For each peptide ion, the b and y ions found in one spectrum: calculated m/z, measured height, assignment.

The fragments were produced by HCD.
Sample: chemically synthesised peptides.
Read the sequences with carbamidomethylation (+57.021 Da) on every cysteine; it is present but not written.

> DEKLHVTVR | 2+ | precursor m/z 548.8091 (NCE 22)
175.12 16 y1
373.17 13 b3
375.24 15 y3
426.77 54 y7++
474.30 14 y4
486.26 31 b4
491.30 100 y8++
611.36 65 y5
623.31 13 b5
722.38 6 b6
724.45 37 y6
922.50 6 b8

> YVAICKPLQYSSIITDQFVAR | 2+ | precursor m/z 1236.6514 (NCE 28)
334.18 4 b3
447.26 1 b4
607.29 1 b5
620.35 3 y5
735.38 2 y6
836.43 1 y7
933.51 2 y16++
949.51 2 y8
1013.52 4 y17++
1070.07 2 y18++
1105.59 4 y19++
1236.64 100 b10
1399.72 3 y12
1527.78 2 y13
1737.92 15 y15
1866.01 1 y16

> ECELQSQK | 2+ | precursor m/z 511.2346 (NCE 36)
147.11 100 y1
290.08 29 b2
362.20 97 y3
490.26 70 y4
603.35 78 y5
732.39 98 y6